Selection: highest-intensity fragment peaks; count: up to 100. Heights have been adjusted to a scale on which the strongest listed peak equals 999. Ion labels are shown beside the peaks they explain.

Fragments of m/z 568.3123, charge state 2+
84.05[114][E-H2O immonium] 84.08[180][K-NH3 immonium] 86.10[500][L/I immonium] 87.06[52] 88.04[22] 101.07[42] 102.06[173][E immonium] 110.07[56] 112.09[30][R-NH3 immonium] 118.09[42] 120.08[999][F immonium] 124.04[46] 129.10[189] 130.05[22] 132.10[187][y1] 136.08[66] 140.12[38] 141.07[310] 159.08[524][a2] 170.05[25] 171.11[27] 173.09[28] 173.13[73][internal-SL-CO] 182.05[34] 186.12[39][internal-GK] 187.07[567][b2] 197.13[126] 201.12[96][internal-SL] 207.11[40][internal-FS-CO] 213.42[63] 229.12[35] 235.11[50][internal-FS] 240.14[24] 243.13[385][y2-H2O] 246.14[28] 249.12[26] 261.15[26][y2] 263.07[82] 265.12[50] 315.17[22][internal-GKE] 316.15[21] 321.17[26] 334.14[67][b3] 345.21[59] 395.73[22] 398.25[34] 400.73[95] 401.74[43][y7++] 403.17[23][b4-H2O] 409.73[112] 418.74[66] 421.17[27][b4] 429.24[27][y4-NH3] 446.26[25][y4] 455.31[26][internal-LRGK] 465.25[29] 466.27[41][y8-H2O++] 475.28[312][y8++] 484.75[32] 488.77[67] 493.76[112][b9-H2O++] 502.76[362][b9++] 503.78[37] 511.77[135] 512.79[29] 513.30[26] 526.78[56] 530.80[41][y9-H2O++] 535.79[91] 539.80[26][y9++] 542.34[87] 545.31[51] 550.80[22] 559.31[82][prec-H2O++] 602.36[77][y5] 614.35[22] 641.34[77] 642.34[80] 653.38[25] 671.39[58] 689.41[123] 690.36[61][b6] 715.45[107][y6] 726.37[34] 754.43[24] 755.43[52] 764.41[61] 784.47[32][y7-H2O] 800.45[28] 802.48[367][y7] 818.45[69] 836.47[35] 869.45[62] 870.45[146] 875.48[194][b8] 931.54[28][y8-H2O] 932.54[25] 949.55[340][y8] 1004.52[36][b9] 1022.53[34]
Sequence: GEFSLRGKEL, 0.95
Mods: none
Formula: C50H82N14O16
Precursor mass error: +5.9 ppm
Precursor neutral mass: 1134.610 Da
Residues whose order the peaks leave open: G7-K8

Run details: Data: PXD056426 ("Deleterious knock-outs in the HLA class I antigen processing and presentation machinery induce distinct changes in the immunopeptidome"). Sample origin: Homo sapiens. Experimental condition: strain: HAP1; material: cultured cells; extract: HLA class I immunopeptides (W6/32 immunoprecipitation). Data were acquired on peptides that had not been treated with a protease. Fragmentation: HCD; instrument: Q Exactive HF.